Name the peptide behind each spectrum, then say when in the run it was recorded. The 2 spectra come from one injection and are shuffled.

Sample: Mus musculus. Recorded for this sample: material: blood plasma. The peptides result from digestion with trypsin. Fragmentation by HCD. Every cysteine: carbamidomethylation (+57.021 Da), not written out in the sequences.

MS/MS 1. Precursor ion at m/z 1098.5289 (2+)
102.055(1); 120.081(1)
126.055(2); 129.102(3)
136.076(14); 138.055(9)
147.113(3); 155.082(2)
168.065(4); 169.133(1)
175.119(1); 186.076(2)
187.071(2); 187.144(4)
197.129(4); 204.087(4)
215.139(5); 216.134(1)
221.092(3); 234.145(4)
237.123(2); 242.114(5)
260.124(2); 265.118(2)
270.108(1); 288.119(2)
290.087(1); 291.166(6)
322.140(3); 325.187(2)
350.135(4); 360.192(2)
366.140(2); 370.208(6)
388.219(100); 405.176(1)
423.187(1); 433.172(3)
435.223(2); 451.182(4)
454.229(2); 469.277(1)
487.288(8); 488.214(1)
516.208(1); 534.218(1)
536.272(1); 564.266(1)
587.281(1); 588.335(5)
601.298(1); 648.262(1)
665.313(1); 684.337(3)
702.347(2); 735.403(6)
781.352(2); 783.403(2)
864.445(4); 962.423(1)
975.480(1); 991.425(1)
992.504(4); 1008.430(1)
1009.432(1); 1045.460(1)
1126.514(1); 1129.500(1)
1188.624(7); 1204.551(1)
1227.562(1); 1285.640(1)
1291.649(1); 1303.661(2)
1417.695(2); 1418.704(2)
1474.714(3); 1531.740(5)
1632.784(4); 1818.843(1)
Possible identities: {"ITYGETGGNS[+27.9949]PVQEFTVPGSK": 0.90}
Matched peaks: Imm-E at 102.06 | Imm-F at 120.08 | y1-H2O at 129.10 | Imm-Y at 136.08 | y1 at 147.11 | internal-PG at 155.08 | internal-GE at 187.07 | a2 at 187.14 | b2-H2O at 197.13 | b2 at 215.14 | y2-H2O at 216.13 | internal-YG at 221.09 | y2 at 234.15 | internal-TY-CO at 237.12 | internal-PGS at 242.11 | internal-TY at 265.12 | internal-GET-H2O at 270.11 | internal-GET at 288.12 | y3 at 291.17 | internal-TYG at 322.14 | internal-PVQ at 325.19 | internal-YGE at 350.14 | b3-H2O at 360.19 | y4-H2O at 370.21 | y4 at 388.22 | internal-QEF at 405.18 | b4 at 435.22 | internal-TYGE at 451.18 | internal-PVQE at 454.23 | y5-H2O at 469.28 | y5 at 487.29 | a5 at 536.27 | b5 at 564.27 | y6 at 588.34 | internal-PVQEF at 601.30 | b6 at 665.31 | internal-PVQEFT at 702.35 | y7 at 735.40 | y8 at 864.45 | y9-NH3 at 975.48 | y9 at 992.50 | b10 at 1008.43 | b10 13C at 1009.43 | y11 at 1188.62 | b12 at 1204.55 | y12-H2O at 1285.64 | y12 at 1303.66 | y13 at 1417.70 | y13 13C at 1418.70 | y14 at 1474.71 | y15 at 1531.74 | y16 at 1632.78 | y18 at 1818.84
tR = 39.5 min

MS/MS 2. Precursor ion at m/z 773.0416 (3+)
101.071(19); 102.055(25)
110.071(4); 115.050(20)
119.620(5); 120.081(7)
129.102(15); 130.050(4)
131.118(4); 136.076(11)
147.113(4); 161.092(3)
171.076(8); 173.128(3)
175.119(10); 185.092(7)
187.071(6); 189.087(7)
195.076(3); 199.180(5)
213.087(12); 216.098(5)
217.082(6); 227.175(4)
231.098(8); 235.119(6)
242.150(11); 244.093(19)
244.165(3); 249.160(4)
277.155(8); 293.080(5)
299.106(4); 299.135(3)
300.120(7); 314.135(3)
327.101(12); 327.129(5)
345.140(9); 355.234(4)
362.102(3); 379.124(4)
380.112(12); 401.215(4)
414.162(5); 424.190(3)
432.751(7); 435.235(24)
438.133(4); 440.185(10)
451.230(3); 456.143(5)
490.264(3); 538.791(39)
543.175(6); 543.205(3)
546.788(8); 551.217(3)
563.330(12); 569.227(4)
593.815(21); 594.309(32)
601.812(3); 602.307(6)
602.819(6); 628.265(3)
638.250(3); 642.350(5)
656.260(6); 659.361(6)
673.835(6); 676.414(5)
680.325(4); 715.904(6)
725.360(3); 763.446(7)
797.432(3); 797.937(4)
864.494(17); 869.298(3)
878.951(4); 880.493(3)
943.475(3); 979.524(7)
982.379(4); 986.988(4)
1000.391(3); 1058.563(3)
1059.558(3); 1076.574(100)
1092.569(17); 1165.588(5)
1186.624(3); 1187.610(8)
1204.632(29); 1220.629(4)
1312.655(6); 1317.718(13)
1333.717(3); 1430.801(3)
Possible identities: {"GGETSEM[+31.9898]YLIQPDTSIKPYR": 0.90}
Matched peaks: Imm-Q at 101.07 | Imm-E at 102.06 | b2 at 115.05 | Imm-Y at 136.08 | internal-TS-CO at 161.09 | internal-TS-H2O at 171.08 | y1 at 175.12 | internal-PD-CO at 185.09 | internal-GE at 187.07 | internal-TS at 189.09 | internal-LI-CO at 199.18 | internal-PD at 213.09 | a3 at 216.10 | internal-SE at 217.08 | internal-LI at 227.18 | internal-ET at 231.10 | internal-IQ at 242.15 | b3 at 244.09 | internal-YL-CO at 249.16 | internal-YL at 277.16 | internal-EM[+31.9898] at 293.08 | internal-M[+31.9898]Y-CO at 299.11 | internal-PDT at 314.14 | internal-M[+31.9898]Y at 327.10 | b4-H2O at 327.13 | b4 at 345.14 | internal-LIQ at 355.23 | internal-SEM[+31.9898]-H2O at 362.10 | internal-SEM[+31.9898] at 380.11 | b5-H2O at 414.16 | y7++ at 432.75 | y3 at 435.24 | internal-EM[+31.9898]Y-H2O at 438.13 | internal-M[+31.9898]YL at 440.19 | internal-EM[+31.9898]Y at 456.14 | y8++ at 490.26 | y9++ at 538.79 | internal-SEM[+31.9898]Y at 543.18 | b6-H2O at 543.21 | y4 at 563.33 | internal-EM[+31.9898]YL at 569.23 | y10-H2O++ at 593.82 | y10-NH3++ at 594.31 | y10++ at 602.82 | internal-PDTSIK at 642.35 | y11++ at 659.36 | y5 at 676.41 | y12++ at 715.90 | y6 at 763.45 | y13++ at 797.43 | y13++ 13C at 797.94 | y7 at 864.49 | b8-H2O at 869.30 | y14++ at 878.95 | y15++ at 943.48 | y8 at 979.52 | b9-H2O at 982.38 | y16++ at 986.99 | b9 at 1000.39 | y9-H2O at 1058.56 | y9-H2O 13C at 1059.56 | y9 at 1076.57 | y10-H2O at 1186.62 | y10-NH3 at 1187.61 | y10 at 1204.63 | y11 at 1317.72 | y12 at 1430.80
tR = 36.2 min